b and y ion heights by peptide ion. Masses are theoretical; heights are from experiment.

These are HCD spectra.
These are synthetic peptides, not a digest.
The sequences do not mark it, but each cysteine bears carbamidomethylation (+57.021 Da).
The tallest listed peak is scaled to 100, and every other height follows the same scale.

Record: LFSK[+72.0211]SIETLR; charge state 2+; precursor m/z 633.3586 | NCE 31
* [1152.626]=11 (y9)
* [1005.557]=100 (y8)
* [918.525]=38 (y7)
* [748.424]=1 (b6)
* [718.409]=87 (y6)
* [635.340]=7 (b5)
* [631.377]=15 (y5)
* [576.817]=2 (y9²⁺)
* [518.293]=31 (y4)
* [503.282]=11 (y8²⁺)
* [459.766]=6 (y7²⁺)
* [389.251]=28 (y3)
* [348.192]=21 (b3)
* [288.203]=9 (y2)
* [261.160]=37 (b2)
* [175.119]=66 (y1)

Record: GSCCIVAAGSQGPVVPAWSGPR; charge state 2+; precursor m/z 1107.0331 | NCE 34
* [1635.860]=16 (y17)
* [1536.792]=39 (y16)
* [1465.755]=40 (y15)
* [1394.718]=57 (y14)
* [1337.696]=17 (y13)
* [1250.664]=16 (y12)
* [1122.605]=45 (y11)
* [1065.584]=28 (y10)
* [869.463]=11 (y8)
* [819.349]=5 (b8)
* [770.394]=100 (y7)
* [748.312]=7 (b7)
* [602.305]=8 (y5)
* [578.206]=7 (b5)
* [465.122]=5 (b4)
* [416.225]=12 (y4)
* [329.193]=6 (y3)
* [175.119]=10 (y1)

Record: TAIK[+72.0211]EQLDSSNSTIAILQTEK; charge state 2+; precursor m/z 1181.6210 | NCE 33
* [1619.849]=21 (y15)
* [1506.765]=44 (y14)
* [1391.738]=31 (y13)
* [1304.706]=24 (y12)
* [1217.674]=30 (y11)
* [1103.631]=11 (y10)
* [1016.599]=11 (y9)
* [971.504]=8 (b8)
* [915.551]=18 (y8)
* [856.477]=9 (b7)
* [802.467]=72 (y7)
* [743.393]=19 (b6)
* [731.430]=31 (y6)
* [618.346]=100 (y5)
* [615.335]=24 (b5)
* [505.262]=29 (y4)
* [486.292]=41 (b4)
* [377.203]=54 (y3)
* [286.176]=18 (b3)
* [276.155]=7 (y2)
* [173.092]=22 (b2)
* [147.113]=31 (y1)

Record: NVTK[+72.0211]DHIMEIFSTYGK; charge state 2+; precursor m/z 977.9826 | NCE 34
* [1440.683]=15 (y12)
* [1400.688]=12 (b11)
* [1325.656]=10 (y11)
* [1253.620]=58 (b10)
* [1188.597]=28 (y10)
* [1140.535]=50 (b9)
* [1075.513]=40 (y9)
* [1011.493]=21 (b8)
* [944.472]=14 (y8)
* [880.452]=46 (b7)
* [871.427]=20 (y14²⁺)
* [815.430]=13 (y7)
* [767.368]=57 (b6)
* [702.346]=28 (y6)
* [630.309]=9 (b5)
* [570.771]=17 (b9²⁺)
* [555.277]=41 (y5)
* [468.245]=35 (y4)
* [367.198]=75 (y3)
* [315.166]=25 (b3)
* [214.119]=40 (b2)
* [204.134]=100 (y2)
* [147.113]=42 (y1)

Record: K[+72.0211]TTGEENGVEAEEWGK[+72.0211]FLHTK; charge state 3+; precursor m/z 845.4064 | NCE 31
* [1702.844]=10 (y14)
* [1546.754]=39 (y12)
* [1417.711]=16 (y11)
* [1346.674]=27 (y10)
* [1217.631]=14 (y9)
* [1188.538]=5 (b11)
* [1167.548]=18 (y20²⁺)
* [1117.024]=35 (y19²⁺)
* [1088.589]=80 (y8)
* [1075.500]=1 (b18²⁺)
* [1066.500]=2 (y18²⁺)
* [1037.990]=8 (y17²⁺)
* [988.458]=10 (b9)
* [908.947]=5 (y15²⁺)
* [902.509]=86 (y7)
* [889.390]=47 (b8)
* [832.368]=11 (b7)
* [773.880]=22 (y12²⁺)
* [718.325]=29 (b6)
* [673.841]=20 (y10²⁺)
* [645.372]=65 (y5)
* [609.319]=12 (y9²⁺)
* [594.773]=6 (b11²⁺)
* [589.283]=23 (b5)
* [559.254]=12 (b10²⁺)
* [544.798]=20 (y8²⁺)
* [498.303]=47 (y4)
* [451.758]=17 (y7²⁺)
* [445.199]=15 (b8²⁺)
* [416.688]=14 (b7²⁺)
* [403.219]=12 (b3)
* [385.219]=100 (y3)
* [302.171]=89 (b2)
* [295.145]=4 (b5²⁺)
* [248.160]=51 (y2)
* [147.113]=50 (y1)

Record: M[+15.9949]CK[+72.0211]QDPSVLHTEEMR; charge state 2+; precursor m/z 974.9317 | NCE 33
* [1313.615]=20 (y11)
* [1198.589]=100 (y10)
* [915.435]=22 (y7)
* [802.351]=29 (y6)
* [665.292]=16 (y5)
* [306.159]=14 (y2)
* [175.119]=51 (y1)

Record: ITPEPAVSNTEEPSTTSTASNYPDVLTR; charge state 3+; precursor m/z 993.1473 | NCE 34
* [1424.702]=22 (y13)
* [1323.654]=31 (y12)
* [1236.622]=27 (y11)
* [1135.574]=44 (y10)
* [1064.537]=80 (y9)
* [977.505]=42 (y8)
* [863.462]=46 (y7)
* [708.393]=15 (b7)
* [700.399]=100 (y6)
* [488.319]=73 (y4)
* [389.251]=26 (y3)
* [276.167]=15 (y2)
* [175.119]=48 (y1)

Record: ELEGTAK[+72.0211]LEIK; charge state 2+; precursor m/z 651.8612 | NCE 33
* [1060.589]=32 (y9)
* [931.546]=57 (y8)
* [874.524]=19 (y7)
* [773.477]=15 (y6)
* [702.440]=14 (y5)
* [502.324]=36 (y4)
* [466.277]=4 (y8²⁺)
* [389.239]=32 (y3)
* [260.197]=82 (y2)
* [243.134]=7 (b2)
* [147.113]=100 (y1)

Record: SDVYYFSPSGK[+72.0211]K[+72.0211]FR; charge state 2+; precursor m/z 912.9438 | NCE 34
* [1523.753]=10 (y11)
* [1360.690]=49 (y10)
* [1197.626]=83 (y9)
* [1050.558]=91 (y8)
* [963.526]=100 (y7)
* [866.473]=8 (y6)
* [779.441]=7 (y5)
* [722.420]=3 (y4)
* [628.261]=5 (b5)
* [522.303]=9 (y3)
* [482.267]=9 (y7²⁺)
* [465.198]=16 (b4)
* [322.187]=6 (y2)
* [302.135]=54 (b3)
* [203.066]=12 (b2)
* [175.119]=20 (y1)

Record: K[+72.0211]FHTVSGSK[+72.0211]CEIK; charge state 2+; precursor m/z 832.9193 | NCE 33
* [916.452]=37 (b8)
* [586.298]=52 (b4)
* [485.251]=100 (b3)
* [260.197]=73 (y2)
* [147.113]=58 (y1)

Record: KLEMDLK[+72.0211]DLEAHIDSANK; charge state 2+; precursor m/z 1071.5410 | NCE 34
* [1900.896]=16 (y16)
* [1771.853]=19 (y15)
* [1640.813]=22 (y14)
* [1525.786]=26 (y13)
* [1495.746]=18 (b12)
* [1412.702]=62 (y12)
* [1358.687]=60 (b11)
* [1287.650]=24 (b10)
* [1212.585]=70 (y11)
* [1158.608]=18 (b9)
* [1097.559]=44 (y10)
* [1045.523]=62 (b8)
* [984.474]=36 (y9)
* [930.496]=24 (b7)
* [862.432]=19 (b14²⁺)
* [855.432]=82 (y8)
* [784.395]=99 (y7)
* [748.377]=16 (b12²⁺)
* [647.336]=70 (y6)
* [617.296]=65 (b5)
* [534.252]=96 (y5)
* [502.269]=29 (b4)
* [419.225]=100 (y4)
* [371.229]=48 (b3)
* [332.193]=26 (y3)
* [261.156]=65 (y2)
* [242.186]=39 (b2)
* [147.113]=21 (y1)

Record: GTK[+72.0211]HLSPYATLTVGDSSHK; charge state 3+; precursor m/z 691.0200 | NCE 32
* [1462.717]=1 (y14)
* [1375.685]=1 (y13)
* [1342.700]=1 (b12)
* [1278.632]=2 (y12)
* [1241.652]=3 (b11)
* [1128.568]=16 (b10)
* [1115.569]=6 (y11)
* [1044.532]=13 (y10)
* [1027.521]=26 (b9)
* [1007.516]=3 (y18²⁺)
* [962.974]=1 (b18²⁺)
* [956.484]=19 (b8)
* [943.484]=26 (y9)
* [856.934]=1 (y16²⁺)
* [830.400]=95 (y8)
* [788.404]=1 (y15²⁺)
* [749.899]=1 (b14²⁺)
* [729.353]=53 (y7)
* [696.367]=46 (b6)
* [688.346]=1 (y13²⁺)
* [671.854]=9 (b12²⁺)
* [630.284]=100 (y6)
* [621.330]=1 (b11²⁺)
* [609.336]=23 (b5)
* [573.263]=14 (y5)
* [564.788]=31 (b10²⁺)
* [558.288]=8 (y11²⁺)
* [522.770]=2 (y10²⁺)
* [514.264]=27 (b9²⁺)
* [496.251]=17 (b4)
* [478.745]=14 (b8²⁺)
* [472.246]=6 (y9²⁺)
* [458.236]=26 (y4)
* [415.704]=7 (y8²⁺)
* [397.214]=22 (b7²⁺)
* [365.180]=6 (y7²⁺)
* [287.135]=3 (y5²⁺)
* [284.172]=22 (y2)
* [229.622]=1 (y4²⁺)
* [147.113]=15 (y1)

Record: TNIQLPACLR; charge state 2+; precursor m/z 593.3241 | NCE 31
* [1084.593]=1 (y9)
* [1011.529]=1 (b9)
* [970.550]=13 (y8)
* [857.466]=54 (y7)
* [729.408]=37 (y6)
* [616.324]=100 (y5)
* [570.325]=5 (b5)
* [519.271]=5 (y4)
* [485.779]=2 (y8²⁺)
* [457.241]=11 (b4)
* [448.234]=3 (y3)
* [429.237]=3 (y7²⁺)
* [365.207]=2 (y6²⁺)
* [329.182]=24 (b3)
* [308.665]=3 (y5²⁺)
* [288.203]=5 (y2)
* [216.098]=74 (b2)
* [175.119]=16 (y1)

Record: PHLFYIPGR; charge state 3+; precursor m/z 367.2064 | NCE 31
* [771.419]=8 (b6)
* [658.335]=33 (b5)
* [605.341]=1 (y5)
* [495.271]=13 (b4)
* [442.277]=2 (y4)
* [386.213]=1 (b6²⁺)
* [348.203]=8 (b3)
* [329.193]=100 (y3)
* [248.139]=1 (b4²⁺)
* [235.119]=20 (b2)
* [232.140]=7 (y2)
* [221.642]=1 (y4²⁺)
* [175.119]=22 (y1)
* [165.100]=17 (y3²⁺)